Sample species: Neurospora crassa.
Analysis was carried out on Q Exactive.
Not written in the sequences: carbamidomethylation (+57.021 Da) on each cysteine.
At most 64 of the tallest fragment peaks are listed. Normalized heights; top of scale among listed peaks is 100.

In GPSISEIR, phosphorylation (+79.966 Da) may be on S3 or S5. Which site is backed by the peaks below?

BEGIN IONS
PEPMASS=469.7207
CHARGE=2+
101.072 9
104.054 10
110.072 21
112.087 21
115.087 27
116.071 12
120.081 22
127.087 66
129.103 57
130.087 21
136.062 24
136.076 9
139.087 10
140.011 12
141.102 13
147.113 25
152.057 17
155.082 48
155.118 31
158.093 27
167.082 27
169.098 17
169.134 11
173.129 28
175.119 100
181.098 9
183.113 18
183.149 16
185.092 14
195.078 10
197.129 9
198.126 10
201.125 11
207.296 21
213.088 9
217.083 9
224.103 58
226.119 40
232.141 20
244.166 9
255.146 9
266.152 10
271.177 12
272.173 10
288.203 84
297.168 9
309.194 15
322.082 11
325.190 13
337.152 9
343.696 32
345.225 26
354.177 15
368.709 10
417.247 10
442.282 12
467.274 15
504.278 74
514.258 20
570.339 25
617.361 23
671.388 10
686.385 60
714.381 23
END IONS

S3 is the modified position, so the peptide reads GPS[Phospho]ISEIR. Localization to S3 is in line with b3 at 322.082, y4 at 504.278 and y5 at 617.361; localization to S5 is not.

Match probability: 99%
Fragment assignments:
ion	m/z
y1	175.119
y2	288.203
y4	504.278
a2	127.087
y6-H3PO4	686.385
b3-H3PO4	224.103
b2	155.082
y6-H3PO4++	343.696
IS-CO internal	173.129
y1-NH3	158.093
y5	617.361
Imm-R-NH3	112.087
IS-H2O internal	183.113
y2-NH3	271.177
IS internal	201.125
b3	322.082
y3	417.247
SE internal	217.083